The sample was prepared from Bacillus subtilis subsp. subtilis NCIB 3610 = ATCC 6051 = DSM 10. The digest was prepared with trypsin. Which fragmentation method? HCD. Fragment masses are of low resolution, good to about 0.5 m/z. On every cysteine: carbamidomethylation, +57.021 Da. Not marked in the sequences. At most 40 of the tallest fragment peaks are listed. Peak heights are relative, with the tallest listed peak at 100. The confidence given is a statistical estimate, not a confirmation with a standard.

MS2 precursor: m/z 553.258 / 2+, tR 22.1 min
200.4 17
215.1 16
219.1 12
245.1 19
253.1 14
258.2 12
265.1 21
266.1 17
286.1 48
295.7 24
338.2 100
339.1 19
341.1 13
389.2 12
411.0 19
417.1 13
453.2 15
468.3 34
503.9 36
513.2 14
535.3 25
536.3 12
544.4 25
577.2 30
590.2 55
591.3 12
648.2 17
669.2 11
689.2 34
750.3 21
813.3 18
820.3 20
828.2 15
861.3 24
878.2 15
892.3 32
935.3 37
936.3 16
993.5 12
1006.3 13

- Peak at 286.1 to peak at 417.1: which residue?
  The gap equals 131.0 and corresponds to methionine (M), which has a residue mass of 131.0.

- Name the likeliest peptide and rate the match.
    VADMVHDYR (confidence 99%)

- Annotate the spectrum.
  258.2 is a3+; 286.1 is b3+; 295.7 is y4++; 338.2 is y2+; 389.2 is a4+; 417.1 is b4+; 453.2 is y3+; 468.3 is y7++; 503.9 is y8++; 544.4 is prec-H2O++; 590.2 is y4+; 591.3 is y4+ iso1; 689.2 is y5+; 750.3 is b7-H2O+; 820.3 is y6+; 935.3 is y7+; 936.3 is y7+ iso1; 1006.3 is y8+

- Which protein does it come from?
  ATP-dependent DNA helicase RecG (recG, O34942), residues 631 to 639.

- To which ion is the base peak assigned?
  m/z 338.2 is identified as y2+, representing the last 2 residues (YR), charge 1+.